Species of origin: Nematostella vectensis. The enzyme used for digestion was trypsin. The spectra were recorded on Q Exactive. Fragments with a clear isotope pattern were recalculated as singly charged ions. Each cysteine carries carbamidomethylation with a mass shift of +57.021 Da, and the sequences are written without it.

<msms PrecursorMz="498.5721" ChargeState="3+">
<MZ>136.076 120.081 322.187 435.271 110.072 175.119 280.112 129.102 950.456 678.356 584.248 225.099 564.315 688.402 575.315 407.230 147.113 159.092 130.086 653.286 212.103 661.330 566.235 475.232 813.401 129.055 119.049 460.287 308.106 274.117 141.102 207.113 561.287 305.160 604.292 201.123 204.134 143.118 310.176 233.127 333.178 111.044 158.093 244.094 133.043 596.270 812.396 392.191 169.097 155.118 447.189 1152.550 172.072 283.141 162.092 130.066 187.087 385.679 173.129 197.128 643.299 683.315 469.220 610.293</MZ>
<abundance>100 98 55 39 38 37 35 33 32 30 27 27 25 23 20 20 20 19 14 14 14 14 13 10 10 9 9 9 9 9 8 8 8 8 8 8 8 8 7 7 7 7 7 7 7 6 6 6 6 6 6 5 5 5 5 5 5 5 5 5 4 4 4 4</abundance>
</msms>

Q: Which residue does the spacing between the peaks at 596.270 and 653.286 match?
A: The gap is 57.016, which matches glycine (G), residue mass 57.021.

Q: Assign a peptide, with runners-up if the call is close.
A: APNPTDGYNEIFR (99%)

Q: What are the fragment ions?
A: 175.119 y1 +R, 322.187 y2 +F, 435.271 y3 +I, 564.315 y4 +E, 678.356 y5 +N, 169.097 b2 +AP, 283.141 b3 +N, 596.270 b6 +PTD, 653.286 b7 +G, 158.093 y1-NH3, 305.160 y2-NH3, 661.330 y5-NH3, 141.102 a2, 212.103 int(PN), 244.094 int(NE), 120.081 imm. F, 136.076 imm. Y

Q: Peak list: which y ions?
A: y1, y2, y3, y4 and y5.

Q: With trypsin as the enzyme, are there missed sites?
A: Zero missed sites.

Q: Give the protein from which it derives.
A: Uncharacterized protein (NEMVEDRAFT_v1g243058, A7S5T2), residues 184 to 196.